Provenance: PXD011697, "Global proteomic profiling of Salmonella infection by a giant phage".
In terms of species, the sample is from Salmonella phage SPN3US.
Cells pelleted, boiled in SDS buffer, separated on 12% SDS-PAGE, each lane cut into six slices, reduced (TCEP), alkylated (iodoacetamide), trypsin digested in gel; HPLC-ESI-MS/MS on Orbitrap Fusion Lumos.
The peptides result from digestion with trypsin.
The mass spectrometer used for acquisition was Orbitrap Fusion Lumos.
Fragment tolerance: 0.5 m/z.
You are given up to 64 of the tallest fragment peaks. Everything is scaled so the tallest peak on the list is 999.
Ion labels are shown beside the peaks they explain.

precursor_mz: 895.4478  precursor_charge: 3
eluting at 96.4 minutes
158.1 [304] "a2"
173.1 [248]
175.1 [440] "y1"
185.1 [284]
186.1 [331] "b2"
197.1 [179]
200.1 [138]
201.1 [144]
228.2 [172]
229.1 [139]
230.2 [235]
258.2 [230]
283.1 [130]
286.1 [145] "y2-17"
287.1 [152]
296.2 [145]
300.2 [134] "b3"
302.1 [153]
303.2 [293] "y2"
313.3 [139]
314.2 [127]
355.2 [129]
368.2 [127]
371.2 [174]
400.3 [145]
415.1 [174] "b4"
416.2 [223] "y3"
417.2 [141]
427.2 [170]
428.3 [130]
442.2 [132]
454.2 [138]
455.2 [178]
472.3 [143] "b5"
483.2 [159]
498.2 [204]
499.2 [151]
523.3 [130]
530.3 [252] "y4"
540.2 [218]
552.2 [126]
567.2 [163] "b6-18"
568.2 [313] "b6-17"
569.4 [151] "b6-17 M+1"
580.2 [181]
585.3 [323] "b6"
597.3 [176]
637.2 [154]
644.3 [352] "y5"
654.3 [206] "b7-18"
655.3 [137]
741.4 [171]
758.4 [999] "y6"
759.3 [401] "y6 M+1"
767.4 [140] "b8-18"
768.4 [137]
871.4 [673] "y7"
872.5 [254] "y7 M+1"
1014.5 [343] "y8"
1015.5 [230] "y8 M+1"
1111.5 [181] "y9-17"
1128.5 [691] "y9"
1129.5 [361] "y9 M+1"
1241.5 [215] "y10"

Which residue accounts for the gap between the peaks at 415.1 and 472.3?
For a gap of 57.2, the match is glycine (G), with residue mass 57.0.

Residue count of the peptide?
25 amino acid residues.

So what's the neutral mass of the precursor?
Subtract 1.00728 from the m/z and multiply the result by 3: 2683.322 Da.

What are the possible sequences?
NANDGISIAQTTEGALNE(+14.02)INNNLQR
Posterior probability: 0.90
Could also be: none

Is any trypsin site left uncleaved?
It has none.

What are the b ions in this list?
b2, b3, b4, b5 and b6.

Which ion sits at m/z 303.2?
The peak at m/z 303.2 is y2: the last 2 residues (QR), charge 1+.